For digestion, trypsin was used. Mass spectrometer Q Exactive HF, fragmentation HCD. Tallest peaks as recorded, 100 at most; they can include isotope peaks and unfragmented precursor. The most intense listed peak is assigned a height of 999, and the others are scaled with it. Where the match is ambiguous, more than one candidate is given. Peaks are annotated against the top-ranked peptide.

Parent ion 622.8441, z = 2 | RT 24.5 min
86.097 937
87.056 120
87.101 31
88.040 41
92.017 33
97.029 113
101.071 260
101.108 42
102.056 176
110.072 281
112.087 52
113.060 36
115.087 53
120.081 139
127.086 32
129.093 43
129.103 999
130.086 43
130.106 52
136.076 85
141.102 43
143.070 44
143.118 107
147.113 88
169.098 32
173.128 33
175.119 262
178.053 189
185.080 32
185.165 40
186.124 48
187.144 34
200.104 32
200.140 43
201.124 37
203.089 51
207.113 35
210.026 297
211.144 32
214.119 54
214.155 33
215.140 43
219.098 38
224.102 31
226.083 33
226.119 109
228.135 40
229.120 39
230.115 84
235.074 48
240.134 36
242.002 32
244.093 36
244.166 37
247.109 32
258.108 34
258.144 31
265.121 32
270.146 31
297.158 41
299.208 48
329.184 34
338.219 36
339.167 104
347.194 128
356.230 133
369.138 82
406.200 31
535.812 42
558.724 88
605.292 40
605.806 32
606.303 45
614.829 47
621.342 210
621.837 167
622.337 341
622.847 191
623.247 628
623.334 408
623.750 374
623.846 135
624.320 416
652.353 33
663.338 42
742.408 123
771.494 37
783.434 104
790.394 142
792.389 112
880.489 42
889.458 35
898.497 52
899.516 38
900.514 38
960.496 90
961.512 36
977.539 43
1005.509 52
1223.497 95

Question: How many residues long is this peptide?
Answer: Number of residues: 13.

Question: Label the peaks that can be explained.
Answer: a2 129.103, immonium L/I 86.097, parent++ 622.847, immonium E 102.056, y8 790.394, b4 356.230, y3 347.194, y10 960.496, b10 898.497, a2 13C 130.106, int VKA 299.208, b10-H2O 880.489, immonium K 101.108, immonium D 88.040, y2 219.098, b4-H2O 338.219, int AVS-H2O 240.134, int ADG 244.093, y9 889.458, y3-H2O 329.184, immonium L/I 13C 87.101, int AVS 258.144

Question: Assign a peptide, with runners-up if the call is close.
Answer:
1) GVKAVSADGLKAE 95%

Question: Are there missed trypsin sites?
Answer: Missed sites: 2, after K3 and K11.